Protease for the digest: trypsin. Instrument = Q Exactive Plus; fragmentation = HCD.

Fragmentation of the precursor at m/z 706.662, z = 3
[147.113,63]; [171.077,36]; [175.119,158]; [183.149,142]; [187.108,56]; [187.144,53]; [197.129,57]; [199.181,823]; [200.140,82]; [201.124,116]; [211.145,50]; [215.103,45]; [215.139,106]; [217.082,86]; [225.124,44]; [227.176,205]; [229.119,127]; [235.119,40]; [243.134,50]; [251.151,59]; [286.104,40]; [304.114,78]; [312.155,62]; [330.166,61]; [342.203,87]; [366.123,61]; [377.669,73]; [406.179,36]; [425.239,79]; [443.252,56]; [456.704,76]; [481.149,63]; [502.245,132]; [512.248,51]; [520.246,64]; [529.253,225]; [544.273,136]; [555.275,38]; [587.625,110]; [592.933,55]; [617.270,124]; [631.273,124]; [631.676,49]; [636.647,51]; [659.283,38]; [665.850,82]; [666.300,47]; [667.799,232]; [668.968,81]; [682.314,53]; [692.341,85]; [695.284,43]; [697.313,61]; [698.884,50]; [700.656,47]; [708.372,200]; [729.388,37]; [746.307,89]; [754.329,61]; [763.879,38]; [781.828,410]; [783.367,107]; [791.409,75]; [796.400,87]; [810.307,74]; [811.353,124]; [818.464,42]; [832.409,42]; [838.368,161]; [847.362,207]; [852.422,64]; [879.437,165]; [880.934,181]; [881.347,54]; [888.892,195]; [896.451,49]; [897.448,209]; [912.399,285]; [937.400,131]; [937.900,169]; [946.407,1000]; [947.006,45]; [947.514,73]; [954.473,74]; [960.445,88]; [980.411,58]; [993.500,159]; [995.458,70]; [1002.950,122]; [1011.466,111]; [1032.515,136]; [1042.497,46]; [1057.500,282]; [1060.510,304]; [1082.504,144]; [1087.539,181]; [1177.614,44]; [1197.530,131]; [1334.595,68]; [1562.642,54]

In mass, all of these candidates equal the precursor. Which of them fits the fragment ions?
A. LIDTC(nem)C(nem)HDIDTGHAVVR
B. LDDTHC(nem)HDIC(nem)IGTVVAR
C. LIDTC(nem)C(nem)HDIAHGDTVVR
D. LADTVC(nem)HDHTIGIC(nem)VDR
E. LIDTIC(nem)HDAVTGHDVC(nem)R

Candidate E.

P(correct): 99%
Interpreted peaks: y1 = 175.119, int(DV-CO) = 187.108, int(TI-CO) = 187.144, int(TI-H2O) = 197.129, a2 = 199.181, int(VT) = 201.124, int(DV) = 215.103, int(TI) = 215.139, int(DT) = 217.082, b2 = 227.176, int(ID) = 229.119, int(IDT-H2O) = 312.155, int(IDT) = 330.166, b3 = 342.203, int(C(nem)H) = 366.123, y5++ = 377.669, y6++ = 406.179, b4-H2O = 425.239, b4 = 443.252, y7++ = 456.704, int(C(nem)HD) = 481.149, y3 = 502.245, y14+++ = 592.933, y4 = 617.270, y15+++ = 631.273, y11-NH3++ = 659.283, y11++ = 667.799, y16+++ = 668.968, parent-H2O+++ = 700.656, y5 = 754.329, y12++ = 781.828, y6 = 811.353, y13++ = 838.368, y14++ = 888.892, y7 = 912.399, y15-H2O++ = 937.400, y15-NH3++ = 937.900, y15++ = 946.407, y16++ = 1002.950, y8 = 1011.466, y9 = 1082.504, y10 = 1197.530, y11 = 1334.595, y12 = 1562.642